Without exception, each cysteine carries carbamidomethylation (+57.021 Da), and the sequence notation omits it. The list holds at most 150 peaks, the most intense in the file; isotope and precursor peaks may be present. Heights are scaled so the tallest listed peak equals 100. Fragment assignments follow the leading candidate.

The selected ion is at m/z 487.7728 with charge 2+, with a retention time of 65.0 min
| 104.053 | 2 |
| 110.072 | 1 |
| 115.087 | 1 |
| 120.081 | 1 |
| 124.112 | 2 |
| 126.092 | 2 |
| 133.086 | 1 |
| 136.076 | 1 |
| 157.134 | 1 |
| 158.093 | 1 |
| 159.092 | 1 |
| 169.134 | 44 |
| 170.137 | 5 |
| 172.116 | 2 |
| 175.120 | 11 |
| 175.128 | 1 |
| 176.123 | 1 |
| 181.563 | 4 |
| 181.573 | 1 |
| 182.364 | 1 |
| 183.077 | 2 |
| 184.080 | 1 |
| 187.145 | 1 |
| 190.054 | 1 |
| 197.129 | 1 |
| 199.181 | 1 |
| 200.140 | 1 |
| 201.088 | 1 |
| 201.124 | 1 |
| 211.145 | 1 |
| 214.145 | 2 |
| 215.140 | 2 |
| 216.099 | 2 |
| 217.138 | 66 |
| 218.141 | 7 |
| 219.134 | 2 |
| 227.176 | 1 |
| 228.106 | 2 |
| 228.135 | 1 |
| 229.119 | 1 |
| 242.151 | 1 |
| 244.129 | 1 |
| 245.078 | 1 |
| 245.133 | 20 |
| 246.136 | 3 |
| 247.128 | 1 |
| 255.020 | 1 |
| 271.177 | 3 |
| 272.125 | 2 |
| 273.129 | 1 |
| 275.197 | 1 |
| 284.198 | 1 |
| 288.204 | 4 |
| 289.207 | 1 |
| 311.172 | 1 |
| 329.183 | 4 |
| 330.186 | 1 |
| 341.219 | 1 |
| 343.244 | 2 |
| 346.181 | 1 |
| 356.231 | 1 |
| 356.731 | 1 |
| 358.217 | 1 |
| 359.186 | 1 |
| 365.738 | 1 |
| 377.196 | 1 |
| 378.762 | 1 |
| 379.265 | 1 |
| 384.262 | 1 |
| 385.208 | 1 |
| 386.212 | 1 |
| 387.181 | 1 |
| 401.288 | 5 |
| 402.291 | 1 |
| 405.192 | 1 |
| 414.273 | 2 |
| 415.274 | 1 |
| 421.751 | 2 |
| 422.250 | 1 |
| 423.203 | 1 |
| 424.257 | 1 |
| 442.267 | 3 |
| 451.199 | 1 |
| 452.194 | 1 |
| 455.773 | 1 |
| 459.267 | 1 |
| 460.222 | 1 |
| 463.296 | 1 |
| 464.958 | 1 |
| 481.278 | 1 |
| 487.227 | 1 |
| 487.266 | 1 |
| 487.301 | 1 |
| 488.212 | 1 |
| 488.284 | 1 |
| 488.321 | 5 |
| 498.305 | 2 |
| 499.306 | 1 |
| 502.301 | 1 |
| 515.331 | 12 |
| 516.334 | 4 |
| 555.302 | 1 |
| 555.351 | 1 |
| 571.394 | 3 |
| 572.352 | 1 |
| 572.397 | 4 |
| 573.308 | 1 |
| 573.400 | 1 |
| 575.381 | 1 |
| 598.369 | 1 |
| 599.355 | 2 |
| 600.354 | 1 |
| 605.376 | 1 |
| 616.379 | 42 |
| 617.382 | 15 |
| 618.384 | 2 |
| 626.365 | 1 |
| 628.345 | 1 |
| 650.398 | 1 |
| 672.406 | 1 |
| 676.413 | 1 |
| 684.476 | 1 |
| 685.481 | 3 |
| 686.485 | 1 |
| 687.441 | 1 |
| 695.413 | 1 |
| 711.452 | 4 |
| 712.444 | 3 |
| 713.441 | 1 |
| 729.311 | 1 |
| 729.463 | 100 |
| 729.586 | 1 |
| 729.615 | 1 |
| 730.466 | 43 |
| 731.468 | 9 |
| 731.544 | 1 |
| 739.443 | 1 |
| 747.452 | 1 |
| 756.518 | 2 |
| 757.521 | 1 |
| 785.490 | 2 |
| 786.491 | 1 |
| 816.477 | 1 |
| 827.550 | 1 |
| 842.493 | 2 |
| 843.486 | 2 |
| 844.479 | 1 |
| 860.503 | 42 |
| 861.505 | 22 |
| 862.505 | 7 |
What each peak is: 104.053 imm M, 126.092 imm K(ac)-NH3, 158.093 y1-NH3, 175.120 y1, 176.123 y1 M+1, 190.054 b1, 455.773 precursor-CH4SO^2+, 502.301 y4, 672.406 y5, 785.490 y6, 786.491 y6 M+1
Match: [Acetyl]-M[Oxidation]LK[Acetyl]DLVR, probability 0.40 / TLDEVALGR as its M+1 isotope, probability 0.05
Another sequence also explains some of the peaks.
Measured neutral mass: 973.531 Da

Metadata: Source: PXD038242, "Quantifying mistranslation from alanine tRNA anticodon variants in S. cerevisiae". Derived from Saccharomyces cerevisiae. Sample details: material: cells; medium: medium lacking leucine and uracil. Digestion protease: trypsin. MS2 spectra: HCD, acquired on Orbitrap Eclipse.